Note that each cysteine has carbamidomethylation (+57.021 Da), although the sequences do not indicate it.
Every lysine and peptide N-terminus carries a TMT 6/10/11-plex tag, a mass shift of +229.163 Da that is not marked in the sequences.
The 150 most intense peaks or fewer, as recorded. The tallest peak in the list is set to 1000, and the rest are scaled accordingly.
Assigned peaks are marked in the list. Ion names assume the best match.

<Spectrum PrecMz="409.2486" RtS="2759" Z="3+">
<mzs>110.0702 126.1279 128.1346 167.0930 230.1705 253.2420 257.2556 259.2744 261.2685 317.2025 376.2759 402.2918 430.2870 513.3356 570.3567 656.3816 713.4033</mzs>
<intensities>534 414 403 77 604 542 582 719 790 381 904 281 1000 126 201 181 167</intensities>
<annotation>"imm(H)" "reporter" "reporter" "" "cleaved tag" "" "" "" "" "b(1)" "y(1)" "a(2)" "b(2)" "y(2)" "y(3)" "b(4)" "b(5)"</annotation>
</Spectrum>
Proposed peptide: SIPEGHK
How sure: 99%
Modifications: only the fixed ones
Formula: C49[13C]8H94N12[15N]2O15
Precursor error: +0.6 ppm
Explained intensity: 66%
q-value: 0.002
Source protein: Signal recognition particle subunit SRP68 (MGAL_10B033792, A0A8B6H4W1)
Taxon: Mytilus galloprovincialis
Measured neutral mass: 1224.724 Da
Order not fixed by the main ion series: P3-E4

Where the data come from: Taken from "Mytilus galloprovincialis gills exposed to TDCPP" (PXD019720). Species of origin: Mytilus galloprovincialis. The sample: run type: fraction series; material: gills; mixed conditions: control, solvent control (acetone) and TDCPP 10 µg/L at 7 and 28 days; extract: high pH reversed-phase peptide fraction; fraction: fraction 4. Digested with trypsin. Source instrument: LTQ Orbitrap Elite.